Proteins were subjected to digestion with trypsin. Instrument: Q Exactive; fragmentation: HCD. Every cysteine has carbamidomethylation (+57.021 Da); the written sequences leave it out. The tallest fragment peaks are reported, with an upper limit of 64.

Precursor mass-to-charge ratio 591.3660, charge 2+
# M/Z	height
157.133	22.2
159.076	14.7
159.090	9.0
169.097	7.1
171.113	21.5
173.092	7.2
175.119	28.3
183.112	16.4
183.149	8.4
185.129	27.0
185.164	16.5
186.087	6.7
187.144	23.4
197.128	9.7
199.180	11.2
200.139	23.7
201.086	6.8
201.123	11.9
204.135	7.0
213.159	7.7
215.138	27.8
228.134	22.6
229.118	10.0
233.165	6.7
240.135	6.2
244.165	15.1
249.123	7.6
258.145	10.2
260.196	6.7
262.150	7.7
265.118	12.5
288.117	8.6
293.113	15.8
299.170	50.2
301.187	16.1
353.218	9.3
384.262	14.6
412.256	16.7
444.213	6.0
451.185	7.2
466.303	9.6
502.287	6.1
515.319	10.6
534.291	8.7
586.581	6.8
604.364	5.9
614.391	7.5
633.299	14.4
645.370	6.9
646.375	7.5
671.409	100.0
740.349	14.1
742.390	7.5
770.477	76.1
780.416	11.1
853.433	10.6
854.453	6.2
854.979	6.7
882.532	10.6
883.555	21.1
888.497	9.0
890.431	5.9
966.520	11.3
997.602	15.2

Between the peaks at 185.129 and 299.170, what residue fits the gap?
The spacing of 114.041 matches asparagine (N), whose residue mass is 114.043.

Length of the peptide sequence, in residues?
A total of 12 residues.

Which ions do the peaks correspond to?
244.165 y2 +PK
301.187 y3 +G
515.319 y5 +TL
614.391 y6 +V
671.409 y7 +G
770.477 y8 +V
883.555 y9 +L
997.602 y10 +N
185.129 b2 +LA
299.170 b3 +N
412.256 b4 +L
157.133 a2
384.262 a4
240.135 int(GVT-H2O)
258.145 int(GVT)

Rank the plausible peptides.
1) LANLVGVTLGPK [confident, 99%]

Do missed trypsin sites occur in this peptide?
No missed cleavages.